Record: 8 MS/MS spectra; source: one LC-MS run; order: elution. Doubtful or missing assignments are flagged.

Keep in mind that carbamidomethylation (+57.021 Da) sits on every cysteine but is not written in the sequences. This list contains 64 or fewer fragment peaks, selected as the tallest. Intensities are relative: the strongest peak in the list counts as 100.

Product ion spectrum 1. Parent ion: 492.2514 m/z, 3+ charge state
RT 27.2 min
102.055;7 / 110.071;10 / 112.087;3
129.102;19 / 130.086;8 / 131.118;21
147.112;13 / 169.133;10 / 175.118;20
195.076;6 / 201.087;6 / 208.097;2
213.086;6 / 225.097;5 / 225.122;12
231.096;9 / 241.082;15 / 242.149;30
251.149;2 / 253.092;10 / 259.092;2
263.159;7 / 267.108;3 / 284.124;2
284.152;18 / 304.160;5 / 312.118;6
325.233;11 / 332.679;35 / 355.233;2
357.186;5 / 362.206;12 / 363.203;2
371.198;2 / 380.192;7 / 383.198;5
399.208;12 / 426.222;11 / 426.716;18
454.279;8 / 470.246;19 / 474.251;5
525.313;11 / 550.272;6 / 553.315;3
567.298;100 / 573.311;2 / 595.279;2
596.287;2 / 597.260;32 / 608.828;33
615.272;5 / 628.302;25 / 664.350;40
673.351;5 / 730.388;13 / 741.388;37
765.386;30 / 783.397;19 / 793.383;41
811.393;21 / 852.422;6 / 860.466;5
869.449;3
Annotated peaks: 102.055 [a1], 110.071 [H immonium], 112.087 [R-NH3 immonium], 175.118 [y1], 201.087 [internal-EA], 225.097 [internal-SH], 231.096 [a2], 241.082 [b2-H2O], 259.092 [b2], 284.152 [y5²⁺], 312.118 [b3-H2O], 332.679 [y6²⁺], 357.186 [internal-AER], 399.208 [y3], 470.246 [y4], 550.272 [y5-NH3], 567.298 [y5], 573.311 [y10²⁺], 597.260 [b5-H2O], 608.828 [y11²⁺], 615.272 [b5], 664.350 [y6], 673.351 [y12²⁺], 783.397 [a7], 793.383 [b7-H2O], 811.393 [b7], 860.466 [y8]
Assignment: EEAERPVPPASHR 99%
Probable second peptide in the scan: LQLHESQK (2+), giving 147.112 [y1], 242.149 [b2], 355.233 [b3], 628.302 [y5], 741.388 [y6], 869.449 [y7]

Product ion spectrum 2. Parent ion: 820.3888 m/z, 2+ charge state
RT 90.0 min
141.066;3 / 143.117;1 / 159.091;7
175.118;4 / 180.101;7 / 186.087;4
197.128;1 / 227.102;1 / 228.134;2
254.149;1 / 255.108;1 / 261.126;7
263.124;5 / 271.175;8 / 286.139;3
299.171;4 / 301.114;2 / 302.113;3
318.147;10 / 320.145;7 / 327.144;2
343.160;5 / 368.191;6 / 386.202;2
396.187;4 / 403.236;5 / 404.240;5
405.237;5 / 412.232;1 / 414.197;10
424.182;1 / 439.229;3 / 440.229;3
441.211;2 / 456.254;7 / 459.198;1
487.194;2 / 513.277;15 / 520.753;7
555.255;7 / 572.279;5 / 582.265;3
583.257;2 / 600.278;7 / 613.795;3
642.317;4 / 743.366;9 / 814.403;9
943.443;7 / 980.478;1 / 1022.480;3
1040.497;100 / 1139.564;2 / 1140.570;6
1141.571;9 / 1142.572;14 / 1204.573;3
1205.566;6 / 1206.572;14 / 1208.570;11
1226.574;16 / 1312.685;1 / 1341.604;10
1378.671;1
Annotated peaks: 159.091 [W immonium], 175.118 [y1], 186.087 [b3], 227.102 [internal-PE], 228.134 [internal-GGL], 271.175 [a4], 286.139 [internal-GLD], 299.171 [b4], 302.113 [internal-DW], 343.160 [internal-GGLD], 386.202 [a5], 396.187 [b5-H2O], 414.197 [b5], 439.229 [y4-NH3], 456.254 [y4], 513.277 [y5], 520.753 [y10²⁺], 572.279 [a6], 582.265 [b6-H2O], 600.278 [b6], 613.795 [y11²⁺], 642.317 [y6], 743.366 [y7], 814.403 [y8], 943.443 [y9], 1022.480 [y10-H2O], 1040.497 [y10], 1208.570 [y11-H2O], 1226.574 [y11], 1341.604 [y12]
Assignment: AGGLDWPEATEGPPSR 99%

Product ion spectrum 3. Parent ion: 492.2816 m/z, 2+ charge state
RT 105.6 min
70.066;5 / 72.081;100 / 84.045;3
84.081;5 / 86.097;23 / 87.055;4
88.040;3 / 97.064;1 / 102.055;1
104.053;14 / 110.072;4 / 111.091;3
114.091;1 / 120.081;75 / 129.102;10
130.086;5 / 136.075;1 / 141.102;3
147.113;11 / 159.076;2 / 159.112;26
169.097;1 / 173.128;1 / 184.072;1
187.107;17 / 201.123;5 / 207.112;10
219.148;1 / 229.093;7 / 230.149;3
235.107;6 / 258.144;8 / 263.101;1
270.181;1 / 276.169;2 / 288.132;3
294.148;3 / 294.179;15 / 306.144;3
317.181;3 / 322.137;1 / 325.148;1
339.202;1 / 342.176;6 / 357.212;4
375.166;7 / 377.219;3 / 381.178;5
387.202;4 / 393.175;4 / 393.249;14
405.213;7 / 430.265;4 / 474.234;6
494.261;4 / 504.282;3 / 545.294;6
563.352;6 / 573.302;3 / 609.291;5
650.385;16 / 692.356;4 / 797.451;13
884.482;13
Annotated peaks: 72.081 [V immonium], 84.081 [K-NH3 immonium], 120.081 [F immonium], 129.102 [y1-H2O], 130.086 [y1-NH3], 147.113 [y1], 159.076 [internal-SA], 159.112 [a2], 169.097 [b2-H2O], 187.107 [b2], 207.112 [internal-SF-CO], 235.107 [internal-SF], 258.144 [internal-SAV], 270.181 [internal-AVV], 276.169 [y2-H2O], 288.132 [internal-FSA-H2O], 294.179 [y2], 306.144 [internal-FSA], 317.181 [y6-NH3²⁺], 322.137 [internal-SFS], 357.212 [internal-SAVV], 393.175 [internal-SFSA], 393.249 [y3], 405.213 [internal-FSAV], 474.234 [b5-H2O], 563.352 [y5], 573.302 [b6-H2O], 650.385 [y6], 797.451 [y7], 884.482 [y8]
Assignment: VSFSAVVFK 99%
Probable second peptide in the scan: NNLSASMFDLSM[+15.9949]K (3+), giving 229.093 [b2], 294.148 [y2], 342.176 [b3], 381.178 [y3], 494.261 [y4], 609.291 [y5]

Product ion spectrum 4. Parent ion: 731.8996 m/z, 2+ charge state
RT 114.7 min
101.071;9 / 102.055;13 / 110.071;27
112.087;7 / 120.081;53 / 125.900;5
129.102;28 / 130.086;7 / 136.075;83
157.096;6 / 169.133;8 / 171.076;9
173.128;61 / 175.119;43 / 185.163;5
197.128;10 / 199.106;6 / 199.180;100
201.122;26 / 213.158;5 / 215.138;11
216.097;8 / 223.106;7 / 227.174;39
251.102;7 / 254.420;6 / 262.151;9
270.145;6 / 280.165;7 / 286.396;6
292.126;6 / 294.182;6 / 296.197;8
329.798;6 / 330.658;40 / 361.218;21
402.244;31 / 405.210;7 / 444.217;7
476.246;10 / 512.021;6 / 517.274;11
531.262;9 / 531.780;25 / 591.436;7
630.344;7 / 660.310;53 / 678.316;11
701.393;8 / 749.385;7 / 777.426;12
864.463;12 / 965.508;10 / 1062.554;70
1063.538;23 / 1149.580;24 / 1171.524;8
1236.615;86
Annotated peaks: 112.087 [R-NH3 immonium], 120.081 [F immonium], 129.102 [internal-VG-CO], 157.096 [internal-VG], 173.128 [internal-IS-CO], 175.119 [y1], 199.106 [internal-PT], 199.180 [a2], 201.122 [internal-IS], 227.174 [b2], 296.197 [b3-H2O], 402.244 [y4], 517.274 [y5], 531.780 [y10²⁺], 777.426 [y7], 864.463 [y8], 965.508 [y9], 1062.554 [y10], 1149.580 [y11], 1236.615 [y12]
Assignment: LISSPTSFIDVGAR 99%

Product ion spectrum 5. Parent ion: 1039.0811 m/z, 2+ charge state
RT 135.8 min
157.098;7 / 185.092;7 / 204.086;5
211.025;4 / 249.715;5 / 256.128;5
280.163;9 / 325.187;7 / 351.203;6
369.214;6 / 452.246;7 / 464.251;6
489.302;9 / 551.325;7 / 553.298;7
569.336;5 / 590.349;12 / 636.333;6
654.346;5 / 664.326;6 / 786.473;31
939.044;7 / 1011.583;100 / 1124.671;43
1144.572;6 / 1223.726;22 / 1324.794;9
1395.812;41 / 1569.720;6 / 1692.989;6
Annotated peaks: 157.098 [internal-PS-CO], 185.092 [internal-PS], 256.128 [internal-APS], 325.187 [internal-QPV], 369.214 [internal-PSIA], 489.302 [y5], 553.298 [internal-PSPSIA], 590.349 [y6], 664.326 [b7-H2O], 786.473 [y8], 939.044 [y19²⁺], 1011.583 [y10], 1124.671 [y11], 1223.726 [y12], 1324.794 [y13], 1395.812 [y14], 1692.989 [y17]
Assignment: EAPSPSIATVLPQPVTTALGK 99%

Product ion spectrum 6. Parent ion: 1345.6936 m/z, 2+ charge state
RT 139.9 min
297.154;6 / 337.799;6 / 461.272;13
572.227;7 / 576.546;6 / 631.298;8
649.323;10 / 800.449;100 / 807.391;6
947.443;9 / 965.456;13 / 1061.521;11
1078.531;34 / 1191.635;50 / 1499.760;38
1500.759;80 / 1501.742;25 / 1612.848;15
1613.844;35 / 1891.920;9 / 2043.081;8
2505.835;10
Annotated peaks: 461.272 [y5], 631.298 [b5-H2O], 649.323 [b5], 800.449 [y8], 807.391 [b7], 947.443 [b9-H2O], 965.456 [b9], 1061.521 [b10-NH3], 1078.531 [b10], 1191.635 [b11], 1499.760 [y15], 1612.848 [y16]
Assignment: KYDLESASAILPSSALEDPELGSLGK 90%

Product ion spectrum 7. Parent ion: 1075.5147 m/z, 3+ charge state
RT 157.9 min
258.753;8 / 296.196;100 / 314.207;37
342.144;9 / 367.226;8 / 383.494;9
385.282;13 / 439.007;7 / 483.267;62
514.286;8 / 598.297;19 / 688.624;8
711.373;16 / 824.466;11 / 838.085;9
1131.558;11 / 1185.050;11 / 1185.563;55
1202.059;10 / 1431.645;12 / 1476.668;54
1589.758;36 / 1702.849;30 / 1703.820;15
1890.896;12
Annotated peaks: 296.196 [b3-H2O], 314.207 [b3], 483.267 [y5], 598.297 [y6], 711.373 [y7], 824.466 [y8], 1131.558 [y10], 1185.050 [y21²⁺], 1431.645 [b25-NH3²⁺], 1476.668 [y13], 1589.758 [y14], 1702.849 [y15], 1890.896 [y17]
Assignment: VTLVAEENPFSM[+15.9949]GMLLSEECFILDHGAAK 75% / VTLVAEENPFSMGM[+15.9949]LLSEECFILDHGAAK 15%

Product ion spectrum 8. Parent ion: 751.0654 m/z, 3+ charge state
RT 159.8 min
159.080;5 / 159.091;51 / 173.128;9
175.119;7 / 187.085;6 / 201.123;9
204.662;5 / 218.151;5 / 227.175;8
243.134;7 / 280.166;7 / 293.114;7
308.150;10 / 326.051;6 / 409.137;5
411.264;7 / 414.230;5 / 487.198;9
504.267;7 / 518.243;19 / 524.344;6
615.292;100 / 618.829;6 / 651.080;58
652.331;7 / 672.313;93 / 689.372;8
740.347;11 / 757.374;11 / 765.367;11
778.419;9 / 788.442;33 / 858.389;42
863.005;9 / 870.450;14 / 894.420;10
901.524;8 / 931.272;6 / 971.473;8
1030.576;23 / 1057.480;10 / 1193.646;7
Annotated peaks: 159.091 [W immonium], 173.128 [a2], 201.123 [b2], 227.175 [internal-LL], 243.134 [internal-LE], 308.150 [y6²⁺], 518.243 [y5], 524.344 [internal-PSLIL], 615.292 [y6], 672.313 [y7], 740.347 [b7-NH3], 757.374 [b7], 858.389 [y8], 870.450 [b8], 971.473 [y9]
Assignment: SLLEANEIPSLILWGPPGCGK 90%

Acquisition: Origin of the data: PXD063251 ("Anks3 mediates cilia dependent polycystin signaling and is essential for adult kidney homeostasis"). The biological material was derived from Mus musculus. enzyme=trypsin. Acquired on Q Exactive Plus.